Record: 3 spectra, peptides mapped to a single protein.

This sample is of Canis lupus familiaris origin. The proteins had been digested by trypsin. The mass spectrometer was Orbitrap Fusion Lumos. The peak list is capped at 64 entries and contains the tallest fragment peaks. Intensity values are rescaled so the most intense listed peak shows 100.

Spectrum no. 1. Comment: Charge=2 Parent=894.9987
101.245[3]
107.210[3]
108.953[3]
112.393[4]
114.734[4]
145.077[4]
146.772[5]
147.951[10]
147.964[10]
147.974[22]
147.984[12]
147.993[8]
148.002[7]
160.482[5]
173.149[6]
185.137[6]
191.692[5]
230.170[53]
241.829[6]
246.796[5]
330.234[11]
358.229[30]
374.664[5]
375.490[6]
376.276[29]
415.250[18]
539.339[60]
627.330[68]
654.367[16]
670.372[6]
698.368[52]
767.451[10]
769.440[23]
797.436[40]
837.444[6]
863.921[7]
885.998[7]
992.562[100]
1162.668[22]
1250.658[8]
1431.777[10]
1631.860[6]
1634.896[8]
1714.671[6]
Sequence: (+229.16)-QGPDAVPGALDYK(+229.16) (prob. 99%)
Annotation: 376.276 y1 +K(+229.16), 539.339 y2 +Y, 654.367 y3 +D, 767.451 y4 +L, 992.562 y7 +PGA, 1162.668 y9 +AV, 1431.777 y12 +GPD, 358.229 b1 +(+229.16)-Q, 415.250 b2 +G, 627.330 b4 +PD, 698.368 b5 +A, 797.436 b6 +V, 1250.658 b11, 330.234 a1, 670.372 a5, 769.440 a6, 885.998 parent-H2O++, 230.170 cleaved tag

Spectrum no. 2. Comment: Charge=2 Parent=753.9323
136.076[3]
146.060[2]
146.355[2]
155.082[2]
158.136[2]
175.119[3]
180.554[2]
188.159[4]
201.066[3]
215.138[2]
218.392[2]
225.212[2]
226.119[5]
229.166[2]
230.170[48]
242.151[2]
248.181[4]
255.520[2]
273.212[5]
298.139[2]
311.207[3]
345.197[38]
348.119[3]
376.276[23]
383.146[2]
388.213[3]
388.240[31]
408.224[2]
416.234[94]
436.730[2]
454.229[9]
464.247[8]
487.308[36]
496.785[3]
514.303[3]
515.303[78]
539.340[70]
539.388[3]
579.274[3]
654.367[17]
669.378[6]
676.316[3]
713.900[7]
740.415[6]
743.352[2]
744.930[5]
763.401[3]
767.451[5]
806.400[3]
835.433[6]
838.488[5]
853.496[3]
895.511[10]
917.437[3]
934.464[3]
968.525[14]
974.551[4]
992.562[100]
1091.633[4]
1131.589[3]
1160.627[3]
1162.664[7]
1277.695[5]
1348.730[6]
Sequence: (+229.16)-DAVPGALDYK(+229.16) (prob. 99%)
Annotation: 376.276 y1 +K(+229.16), 539.340 y2 +Y, 654.367 y3 +D, 767.451 y4 +L, 838.488 y5 +A, 895.511 y6 +G, 992.562 y7 +P, 496.785 y7++, 1091.633 y8 +V, 1162.664 y9 +A, 345.197 b1 +(+229.16)-D, 416.234 b2 +A, 515.303 b3 +V, 669.378 b5 +PG, 740.415 b6 +A, 853.496 b7 +L, 968.525 b8 +D, 1131.589 b9 +Y, 974.551 y7-H2O, 388.240 a2, 487.308 a3, 744.930 parent-H2O++, 155.082 internal PG, 226.119 internal PGA, 242.151 internal GAL, 454.229 internal PGALD, 136.076 imm(Y), 230.170 cleaved tag

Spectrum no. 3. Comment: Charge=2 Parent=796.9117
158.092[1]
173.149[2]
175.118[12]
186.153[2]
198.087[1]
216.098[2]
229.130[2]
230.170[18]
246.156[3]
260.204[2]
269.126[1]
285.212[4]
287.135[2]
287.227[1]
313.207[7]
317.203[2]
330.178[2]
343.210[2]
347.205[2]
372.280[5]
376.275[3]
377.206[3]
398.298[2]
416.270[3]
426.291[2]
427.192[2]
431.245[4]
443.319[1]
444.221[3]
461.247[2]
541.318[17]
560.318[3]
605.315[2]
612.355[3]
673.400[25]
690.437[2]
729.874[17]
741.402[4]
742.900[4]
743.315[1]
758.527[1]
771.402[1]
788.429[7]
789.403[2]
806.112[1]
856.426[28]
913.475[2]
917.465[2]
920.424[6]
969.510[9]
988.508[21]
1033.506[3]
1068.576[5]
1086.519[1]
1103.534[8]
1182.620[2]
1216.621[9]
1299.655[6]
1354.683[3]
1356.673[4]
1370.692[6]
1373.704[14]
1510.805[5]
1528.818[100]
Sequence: (+229.16)-M(+15.99)LDAEDIVNTAR (prob. 99%)
Annotation: 175.118 y1 +R, 246.156 y2 +A, 347.205 y3 +T, 461.247 y4 +N, 560.318 y5 +V, 673.400 y6 +I, 788.429 y7 +D, 917.465 y8 +E, 988.508 y9 +A, 1103.534 y10 +D, 1216.621 y11 +L, 377.206 b1 +(+229.16)-M(+15.99), 605.315 b3 +LD, 920.424 b6 +AED, 1033.506 b7 +I, 158.092 y1-NH3, 229.130 y2-NH3, 330.178 y3-NH3, 444.221 y4-NH3, 771.402 y7-NH3, 1086.519 y10-NH3, 426.291 b2-CH4SO, 541.318 b3-CH4SO, 612.355 b4-CH4SO, 741.402 b5-CH4SO, 856.426 b6-CH4SO, 969.510 b7-CH4SO, 1068.576 b8-CH4SO, 1182.620 b9-CH4SO, 269.126 internal NTA-H2O, 287.135 internal NTA, 230.170 cleaved tag

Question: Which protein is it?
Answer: Actinin alpha 4 (ACTN4, A0A8C0SAG8).

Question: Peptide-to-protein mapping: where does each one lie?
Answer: MLDAEDIVNTAR (275-286), QGPDAVPGALDYK (922-934), DAVPGALDYK (925-934).

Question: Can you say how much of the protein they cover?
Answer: Coverage by residue: 25 of 946 (3%).